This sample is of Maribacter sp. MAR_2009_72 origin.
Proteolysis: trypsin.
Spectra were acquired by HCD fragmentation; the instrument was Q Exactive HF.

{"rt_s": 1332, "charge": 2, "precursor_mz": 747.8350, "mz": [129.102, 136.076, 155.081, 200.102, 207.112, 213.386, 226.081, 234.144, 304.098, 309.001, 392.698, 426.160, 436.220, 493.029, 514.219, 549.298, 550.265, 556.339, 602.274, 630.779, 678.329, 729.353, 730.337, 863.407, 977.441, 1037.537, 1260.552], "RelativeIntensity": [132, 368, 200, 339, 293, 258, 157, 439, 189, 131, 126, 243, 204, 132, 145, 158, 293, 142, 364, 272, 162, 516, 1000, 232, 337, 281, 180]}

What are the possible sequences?
YAGPENNAQANMSK, confident, 99%

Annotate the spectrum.
129.102 -> y1-H2O | 136.076 -> imm Y | 155.081 -> GP internal | 200.102 -> AQ internal | 207.112 -> a2 | 234.144 -> y2 | 550.265 -> y5 | 602.274 -> y11++ | 630.779 -> y12++ | 678.329 -> y6 | 863.407 -> y8 | 977.441 -> y9 | 1260.552 -> y12

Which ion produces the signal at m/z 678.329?
The peak at m/z 678.329 is y6: the last 6 residues (QANMSK), charge 1+.

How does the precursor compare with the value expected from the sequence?
m/z calculated: 747.8357. Resulting error: -1.0 ppm.

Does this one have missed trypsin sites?
No missed sites.

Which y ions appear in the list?
y2, y5, y6, y8, y9, y11 and y12.